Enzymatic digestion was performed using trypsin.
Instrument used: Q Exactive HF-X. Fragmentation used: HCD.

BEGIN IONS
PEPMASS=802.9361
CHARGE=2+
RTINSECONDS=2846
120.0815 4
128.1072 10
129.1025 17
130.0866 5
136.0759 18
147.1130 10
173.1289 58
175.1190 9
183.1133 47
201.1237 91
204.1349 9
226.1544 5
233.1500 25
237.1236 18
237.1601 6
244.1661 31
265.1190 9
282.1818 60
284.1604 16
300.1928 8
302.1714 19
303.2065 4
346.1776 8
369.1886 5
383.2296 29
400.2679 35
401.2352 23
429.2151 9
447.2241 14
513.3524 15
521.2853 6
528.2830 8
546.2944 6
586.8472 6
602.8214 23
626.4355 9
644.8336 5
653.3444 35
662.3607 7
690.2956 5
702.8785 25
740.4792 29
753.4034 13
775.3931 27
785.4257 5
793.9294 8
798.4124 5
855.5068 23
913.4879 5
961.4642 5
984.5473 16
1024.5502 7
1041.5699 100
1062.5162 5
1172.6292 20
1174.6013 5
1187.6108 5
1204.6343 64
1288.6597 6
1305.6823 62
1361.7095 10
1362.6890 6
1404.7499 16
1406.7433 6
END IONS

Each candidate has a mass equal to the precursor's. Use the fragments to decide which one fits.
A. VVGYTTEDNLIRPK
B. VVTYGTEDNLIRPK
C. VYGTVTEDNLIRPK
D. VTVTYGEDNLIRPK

Option D. Matches among the b and y ions: 11 for A, 14 for B, 10 for C and 20 for D.

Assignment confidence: very high
Assignments:
ion	m/z
y1-H2O	129.1025
y1-NH3	130.0866
Imm-Y	136.0759
y1	147.1130
a2	173.1289
b2-H2O	183.1133
b2	201.1237
y2-H2O	226.1544
int TY-CO	237.1236
y2	244.1661
int TY	265.1190
b3-H2O	282.1818
int TVT-H2O	284.1604
b3	300.1928
int TVT	302.1714
b4-H2O	383.2296
y3	400.2679
y4	513.3524
y9++	521.2853
b5-H2O	546.2944
y10++	602.8214
y5	626.4355
y11-NH3++	644.8336
y11++	653.3444
y12++	702.8785
y6	740.4792
y13++	753.4034
precursor-H2O++	793.9294
y7	855.5068
y8	984.5473
y9-NH3	1024.5502
y9	1041.5699
y10	1204.6343
y11-NH3	1288.6597
y11	1305.6823
b12	1361.7095
y12	1404.7499